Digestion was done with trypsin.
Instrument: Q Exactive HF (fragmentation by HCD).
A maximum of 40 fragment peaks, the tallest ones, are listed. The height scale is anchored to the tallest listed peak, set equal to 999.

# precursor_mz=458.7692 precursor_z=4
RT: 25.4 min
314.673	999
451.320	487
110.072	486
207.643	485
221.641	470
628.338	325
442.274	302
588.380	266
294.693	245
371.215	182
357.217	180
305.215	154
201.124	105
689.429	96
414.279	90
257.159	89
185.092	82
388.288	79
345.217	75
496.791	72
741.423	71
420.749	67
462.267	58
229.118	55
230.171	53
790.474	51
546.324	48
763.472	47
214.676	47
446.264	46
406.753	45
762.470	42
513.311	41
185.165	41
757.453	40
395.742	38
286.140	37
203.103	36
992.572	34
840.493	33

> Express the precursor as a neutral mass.
1831.048 Da; that is (m/z − 1.00728) times 4.

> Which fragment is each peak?
y1 +K[+304.2071] (451.320), y2 +H (588.380), y2++ (294.693), y3 +T (689.429), y3++ (345.217), y4 +T (790.474), y4++ (395.742), y5++ +T (446.264), y6 +T (992.572), y6++ (496.791), y7++ +V (546.324), b1 +[+304.2071]-H (442.274), b1++ (221.641), b2 +A (513.311), b2++ (257.159), b3 +D (628.338), b3++ (314.673), b4 +I (741.423), b4++ (371.215), b5 +V (840.493), b5++ (420.749), b6-H2O++ (462.267), a1 (414.279), int. TT-H2O (185.092), int. VT (201.124), int. TT (203.103), int. DI (229.118), imm H (110.072), whole tag (305.215)

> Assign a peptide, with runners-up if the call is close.
[+304.2071]-HADIVTTTTHK[+304.2071]
Estimated confidence: 99%
Next best: none in contention

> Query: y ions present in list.
y1, y2, y3, y4, y5, y6 and y7.